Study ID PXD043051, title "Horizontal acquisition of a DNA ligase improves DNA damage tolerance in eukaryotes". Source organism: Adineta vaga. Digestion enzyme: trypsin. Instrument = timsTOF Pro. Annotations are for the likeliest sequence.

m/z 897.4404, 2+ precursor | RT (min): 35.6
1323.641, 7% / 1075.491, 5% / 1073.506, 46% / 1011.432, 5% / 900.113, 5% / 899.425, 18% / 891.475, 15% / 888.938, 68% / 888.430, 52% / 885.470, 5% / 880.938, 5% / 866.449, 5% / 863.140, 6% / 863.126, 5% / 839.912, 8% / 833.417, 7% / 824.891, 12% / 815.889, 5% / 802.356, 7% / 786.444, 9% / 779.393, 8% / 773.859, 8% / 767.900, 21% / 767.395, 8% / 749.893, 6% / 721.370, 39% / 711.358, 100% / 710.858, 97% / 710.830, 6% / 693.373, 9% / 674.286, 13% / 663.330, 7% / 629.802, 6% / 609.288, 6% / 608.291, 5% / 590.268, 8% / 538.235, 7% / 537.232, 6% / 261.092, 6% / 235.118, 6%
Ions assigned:
y4 537.232
y5 674.286
y6 802.356
y9 1073.506
y11 1323.641
y12^2+ 710.858
y13^2+ 767.395
b2 261.092
b5 608.291
b6 721.370
b8 891.475
b13^2+ 773.859
b5-H2O 590.268
a6 693.373
precursor-H2O^2+ 888.430
precursor-NH3^2+ 888.938
int(PH) 235.118
y12^2+ isotope 711.358
Call: EMLPHIGITQHC[+57.0215]ETK
Probability: 99%
Alternative assignments: none
Monoisotopic mass: 1792.8600 Da
Precursor mass error: +3.5 ppm
Cleavages seen: 10 of 14
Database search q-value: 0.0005
Order not shown by the fragments: E1-M2, G7-I8, C12-E13, T14-K15